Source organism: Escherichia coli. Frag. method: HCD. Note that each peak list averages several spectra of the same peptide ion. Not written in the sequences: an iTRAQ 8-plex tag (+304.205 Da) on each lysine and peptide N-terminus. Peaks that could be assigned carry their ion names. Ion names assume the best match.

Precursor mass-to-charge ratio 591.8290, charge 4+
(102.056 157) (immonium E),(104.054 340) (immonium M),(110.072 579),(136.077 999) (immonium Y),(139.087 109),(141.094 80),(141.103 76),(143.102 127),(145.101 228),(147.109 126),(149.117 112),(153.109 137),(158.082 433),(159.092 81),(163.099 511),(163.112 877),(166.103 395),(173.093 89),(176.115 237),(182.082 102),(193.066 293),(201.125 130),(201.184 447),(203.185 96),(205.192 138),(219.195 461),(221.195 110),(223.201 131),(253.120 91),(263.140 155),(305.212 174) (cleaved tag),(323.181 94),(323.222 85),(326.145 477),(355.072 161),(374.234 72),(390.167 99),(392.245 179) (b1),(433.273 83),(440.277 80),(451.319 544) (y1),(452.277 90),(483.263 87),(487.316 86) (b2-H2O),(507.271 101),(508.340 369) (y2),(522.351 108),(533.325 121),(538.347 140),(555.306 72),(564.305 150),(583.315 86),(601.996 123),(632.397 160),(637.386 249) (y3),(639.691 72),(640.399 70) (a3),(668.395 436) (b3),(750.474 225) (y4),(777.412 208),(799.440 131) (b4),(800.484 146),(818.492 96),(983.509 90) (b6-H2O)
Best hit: SLYMTTVTADNILEGK
Assignment confidence: high
Close rivals: n/a
Modified residues: only the fixed ones | Bond coverage: 7 of 15 | From protein: Galactofuranose-binding protein YtfQ (ytfQ, P39325) | Location: 120-135 | Species: Escherichia coli | Order not shown by the fragments: L2-Y3, T5-I12